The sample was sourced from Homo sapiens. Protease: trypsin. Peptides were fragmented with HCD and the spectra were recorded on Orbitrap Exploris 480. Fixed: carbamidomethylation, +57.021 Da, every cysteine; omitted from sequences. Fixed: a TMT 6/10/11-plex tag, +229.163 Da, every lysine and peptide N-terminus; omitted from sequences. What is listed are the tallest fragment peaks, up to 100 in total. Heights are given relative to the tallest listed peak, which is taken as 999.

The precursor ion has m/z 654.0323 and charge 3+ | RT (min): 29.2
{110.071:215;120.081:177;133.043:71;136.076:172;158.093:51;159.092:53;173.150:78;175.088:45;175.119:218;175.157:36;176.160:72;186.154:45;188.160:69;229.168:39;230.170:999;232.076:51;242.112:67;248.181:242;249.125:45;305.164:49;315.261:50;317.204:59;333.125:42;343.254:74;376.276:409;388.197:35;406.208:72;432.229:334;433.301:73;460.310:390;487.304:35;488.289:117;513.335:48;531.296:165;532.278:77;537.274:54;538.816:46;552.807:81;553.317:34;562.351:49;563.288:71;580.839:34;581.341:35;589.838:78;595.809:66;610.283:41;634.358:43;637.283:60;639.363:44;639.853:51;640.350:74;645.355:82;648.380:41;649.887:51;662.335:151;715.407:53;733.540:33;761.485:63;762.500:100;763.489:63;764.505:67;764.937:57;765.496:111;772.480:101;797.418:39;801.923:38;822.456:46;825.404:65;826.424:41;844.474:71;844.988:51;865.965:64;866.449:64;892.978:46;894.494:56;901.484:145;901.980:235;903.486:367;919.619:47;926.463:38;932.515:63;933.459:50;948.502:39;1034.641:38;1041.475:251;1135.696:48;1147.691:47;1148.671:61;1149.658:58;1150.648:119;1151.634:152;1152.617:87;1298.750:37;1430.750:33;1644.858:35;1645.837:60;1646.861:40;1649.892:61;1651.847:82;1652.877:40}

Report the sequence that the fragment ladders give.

The 3+ precursor ion, m/z 654.0323, has neutral mass 1959.075 Da.

y ladder as read from the C-terminus, with water plus a proton (19.018) as the base:
y1 376.276: +357.258 = K(+229.16)
y2 733.540: +357.264 = K(+229.16)
y3 919.619: +186.079 = W
y4 1034.641: +115.022 = D
y5 1135.696: +101.055 = T
y6 1298.750: +163.054 = Y
Gap between the last y ion and the whole peptide (MH+): 661.33 = a gap (residues unknown)

Start at 1.007 (a proton) and follow the b series from the N-terminus:
b1 317.204: +316.197 = S with the terminal +229.16
b2 432.229: +115.025 = D
b3 531.296: +99.067 = V
b4 662.335: +131.039 = M
b5 825.404: +163.069 = Y
b6 926.463: +101.059 = T
b7 1041.475: +115.012 = D
From the final b ion to the full peptide (MH+, water subtracted): 900.60 = a gap (residues unknown)

The assignment is SDVMYTDWKK, and calculation gives its mass as 1959.074 Da.

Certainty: 99%
Peaks accounted for: 376.28 (y1) | 733.54 (y2) | 919.62 (y3) | 460.31 (y3^2+) | 1034.64 (y4) | 1135.70 (y5) | 1298.75 (y6) | 649.89 (y6^2+) | 715.41 (y7^2+) | 764.94 (y8^2+) | 822.46 (y9^2+) | 317.20 (b1) | 432.23 (b2) | 531.30 (b3) | 662.34 (b4) | 825.40 (b5) | 926.46 (b6) | 1041.48 (b7) | 136.08 (immonium Y) | 159.09 (immonium W) | 230.17 (whole tag)